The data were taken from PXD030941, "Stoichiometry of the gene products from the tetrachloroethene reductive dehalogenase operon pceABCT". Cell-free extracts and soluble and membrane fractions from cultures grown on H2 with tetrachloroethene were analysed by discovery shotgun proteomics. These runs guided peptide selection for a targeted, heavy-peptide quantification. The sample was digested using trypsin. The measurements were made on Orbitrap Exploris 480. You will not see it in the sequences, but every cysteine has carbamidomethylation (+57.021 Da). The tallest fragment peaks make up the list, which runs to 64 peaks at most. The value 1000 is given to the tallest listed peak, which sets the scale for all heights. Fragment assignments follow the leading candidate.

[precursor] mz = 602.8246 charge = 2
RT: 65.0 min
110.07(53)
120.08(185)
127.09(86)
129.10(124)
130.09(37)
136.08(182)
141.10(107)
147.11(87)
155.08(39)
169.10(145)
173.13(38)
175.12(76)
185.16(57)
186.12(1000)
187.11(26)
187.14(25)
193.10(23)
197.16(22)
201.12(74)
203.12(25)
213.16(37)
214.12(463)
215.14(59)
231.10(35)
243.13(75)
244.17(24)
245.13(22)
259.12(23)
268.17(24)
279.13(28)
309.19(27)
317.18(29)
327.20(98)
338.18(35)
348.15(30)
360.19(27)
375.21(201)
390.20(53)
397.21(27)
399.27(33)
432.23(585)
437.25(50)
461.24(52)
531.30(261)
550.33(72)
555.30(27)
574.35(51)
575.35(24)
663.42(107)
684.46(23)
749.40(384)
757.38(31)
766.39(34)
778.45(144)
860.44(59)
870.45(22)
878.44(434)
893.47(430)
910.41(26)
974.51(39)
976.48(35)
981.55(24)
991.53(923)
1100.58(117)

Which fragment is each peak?
147.11 [y1]; 375.21 [y3]; 432.23 [y4]; 531.30 [y5]; 749.40 [y7]; 878.44 [y8]; 991.53 [y9]; 214.12 [b2]; 327.20 [b3]; 129.10 [y1-H2O]; 130.09 [y1-NH3]; 860.44 [y8-H2O]; 974.51 [y9-NH3]; 309.19 [b3-H2O]; 186.12 [a2]; 127.09 [int. GP-CO]; 155.08 [int. GP]; 185.16 [int. VL-CO]; 213.16 [int. VL]; 215.14 [int. LE-CO]; 243.13 [int. LE]; 348.15 [int. EFA]; 390.20 [int. LEF]; 461.24 [int. LEFA]; 120.08 [immonium F]

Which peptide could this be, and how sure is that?
NVLEFAVGPMK
Posterior probability: 99%

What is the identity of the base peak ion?
Assignment for m/z 186.12: a2, i.e. the first 2 residues (NV), charge 1+, minus CO.

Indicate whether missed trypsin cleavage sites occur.
None.